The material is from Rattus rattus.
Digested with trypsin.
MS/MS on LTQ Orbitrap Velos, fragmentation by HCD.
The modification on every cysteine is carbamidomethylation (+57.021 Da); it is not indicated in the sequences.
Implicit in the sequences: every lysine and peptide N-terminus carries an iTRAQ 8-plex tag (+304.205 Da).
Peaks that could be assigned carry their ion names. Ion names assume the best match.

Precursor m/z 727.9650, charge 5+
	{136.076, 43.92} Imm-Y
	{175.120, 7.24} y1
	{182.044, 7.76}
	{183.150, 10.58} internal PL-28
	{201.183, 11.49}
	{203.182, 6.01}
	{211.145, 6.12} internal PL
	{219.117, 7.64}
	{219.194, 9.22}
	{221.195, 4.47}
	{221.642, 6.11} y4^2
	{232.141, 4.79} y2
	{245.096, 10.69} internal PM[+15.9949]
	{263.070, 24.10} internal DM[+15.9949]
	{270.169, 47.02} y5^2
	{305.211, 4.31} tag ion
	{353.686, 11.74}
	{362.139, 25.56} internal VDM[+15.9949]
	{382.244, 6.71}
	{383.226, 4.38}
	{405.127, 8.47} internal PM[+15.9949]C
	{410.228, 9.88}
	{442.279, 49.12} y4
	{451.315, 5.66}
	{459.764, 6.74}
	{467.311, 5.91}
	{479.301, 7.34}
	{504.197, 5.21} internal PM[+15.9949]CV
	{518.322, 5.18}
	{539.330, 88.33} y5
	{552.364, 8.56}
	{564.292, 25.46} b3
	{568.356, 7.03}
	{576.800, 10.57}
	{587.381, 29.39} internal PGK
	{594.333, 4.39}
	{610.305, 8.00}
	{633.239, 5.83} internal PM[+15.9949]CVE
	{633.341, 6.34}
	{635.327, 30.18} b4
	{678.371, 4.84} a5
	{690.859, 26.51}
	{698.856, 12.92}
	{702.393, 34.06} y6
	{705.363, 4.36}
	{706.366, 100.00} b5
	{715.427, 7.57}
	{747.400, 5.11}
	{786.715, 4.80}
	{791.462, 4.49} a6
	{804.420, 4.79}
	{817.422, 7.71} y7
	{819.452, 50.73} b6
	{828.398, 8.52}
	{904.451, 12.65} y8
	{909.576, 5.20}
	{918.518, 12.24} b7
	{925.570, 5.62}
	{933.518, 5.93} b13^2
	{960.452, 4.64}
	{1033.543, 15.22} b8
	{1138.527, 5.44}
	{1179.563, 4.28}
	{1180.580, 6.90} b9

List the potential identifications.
{"SGDAAIVDM[+15.9949]VPGKPM[+15.9949]CVESFSDYPPLGR": "very strong, 99%"}

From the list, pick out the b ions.
b3, b4, b5, b6, b7, b8, b9 and b13.

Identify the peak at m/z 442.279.
What appears at m/z 442.279 is y4, namely the last 4 residues (PLGR), charge 1+.

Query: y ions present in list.
y1, y2, y4, y5, y6, y7 and y8.

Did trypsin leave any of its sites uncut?
None present.